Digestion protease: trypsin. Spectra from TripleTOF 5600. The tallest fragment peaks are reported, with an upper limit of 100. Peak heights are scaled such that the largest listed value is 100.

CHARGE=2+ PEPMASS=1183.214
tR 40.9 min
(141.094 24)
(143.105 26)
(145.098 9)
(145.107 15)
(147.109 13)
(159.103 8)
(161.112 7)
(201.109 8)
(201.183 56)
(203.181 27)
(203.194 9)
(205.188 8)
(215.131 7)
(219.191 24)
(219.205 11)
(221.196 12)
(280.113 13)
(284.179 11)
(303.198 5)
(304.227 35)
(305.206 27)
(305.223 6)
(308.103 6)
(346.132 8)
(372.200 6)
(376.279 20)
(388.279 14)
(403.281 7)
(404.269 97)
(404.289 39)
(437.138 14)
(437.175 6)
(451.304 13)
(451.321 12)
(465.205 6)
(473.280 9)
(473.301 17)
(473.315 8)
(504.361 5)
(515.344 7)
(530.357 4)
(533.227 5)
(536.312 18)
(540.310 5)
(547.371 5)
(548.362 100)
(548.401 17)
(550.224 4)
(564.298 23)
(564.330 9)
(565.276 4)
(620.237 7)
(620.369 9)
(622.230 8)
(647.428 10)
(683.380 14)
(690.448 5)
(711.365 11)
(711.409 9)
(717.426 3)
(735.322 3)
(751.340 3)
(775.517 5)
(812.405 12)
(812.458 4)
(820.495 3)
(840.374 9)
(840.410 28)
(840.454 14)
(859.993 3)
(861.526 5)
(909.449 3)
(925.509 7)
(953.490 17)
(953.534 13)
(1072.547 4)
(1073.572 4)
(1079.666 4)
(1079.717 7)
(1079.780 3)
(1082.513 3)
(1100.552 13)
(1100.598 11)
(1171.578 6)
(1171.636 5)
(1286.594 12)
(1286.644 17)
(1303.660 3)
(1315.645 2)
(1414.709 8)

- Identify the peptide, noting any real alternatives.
  (itraq8)-VC(cam)FELFADK(itraq8)VPK(itraq8)
Chance of being right: 99%

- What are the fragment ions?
  m/z 548.362: y(2)
m/z 404.269: b(1)
m/z 840.410: b(4)
m/z 305.206: intact tag
m/z 564.298: b(2)
m/z 376.279: a(1)
m/z 536.312: a(2)
m/z 953.490: b(5)
m/z 683.380: a(3)
m/z 451.304: y(1)
m/z 1100.552: b(6)
m/z 711.365: b(3)
m/z 647.428: y(3)
m/z 1079.717: y(4)
m/z 1171.578: b(7)
m/z 550.224: internal C(cam)FEL